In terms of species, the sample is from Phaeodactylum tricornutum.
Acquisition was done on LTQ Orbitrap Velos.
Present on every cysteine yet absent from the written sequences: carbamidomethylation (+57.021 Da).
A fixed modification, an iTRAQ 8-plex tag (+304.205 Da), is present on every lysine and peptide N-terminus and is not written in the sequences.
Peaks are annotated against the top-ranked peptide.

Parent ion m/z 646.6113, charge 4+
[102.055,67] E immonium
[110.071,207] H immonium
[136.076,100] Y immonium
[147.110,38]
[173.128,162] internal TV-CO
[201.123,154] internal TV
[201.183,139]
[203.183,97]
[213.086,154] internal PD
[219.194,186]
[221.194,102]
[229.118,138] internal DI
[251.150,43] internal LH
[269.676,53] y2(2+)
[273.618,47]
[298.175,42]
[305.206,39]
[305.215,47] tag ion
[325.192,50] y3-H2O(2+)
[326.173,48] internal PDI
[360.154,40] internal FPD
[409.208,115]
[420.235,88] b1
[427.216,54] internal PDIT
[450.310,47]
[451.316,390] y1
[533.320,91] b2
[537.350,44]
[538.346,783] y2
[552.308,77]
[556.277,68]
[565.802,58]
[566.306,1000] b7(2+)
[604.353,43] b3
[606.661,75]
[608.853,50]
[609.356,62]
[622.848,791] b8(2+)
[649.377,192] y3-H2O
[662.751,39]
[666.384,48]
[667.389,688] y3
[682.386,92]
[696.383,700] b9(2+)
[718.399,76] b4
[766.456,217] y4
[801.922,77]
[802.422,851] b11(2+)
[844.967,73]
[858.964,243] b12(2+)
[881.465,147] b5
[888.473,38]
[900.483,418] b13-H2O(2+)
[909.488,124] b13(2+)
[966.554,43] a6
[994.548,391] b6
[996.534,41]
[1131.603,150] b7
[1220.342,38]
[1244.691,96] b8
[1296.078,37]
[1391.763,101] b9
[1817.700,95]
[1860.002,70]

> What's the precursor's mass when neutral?
It is 2582.416 Da, since (m/z − 1.00728) × 4 gives that value.

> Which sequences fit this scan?
DIANYLHIFPDITVESK [firm, 99%]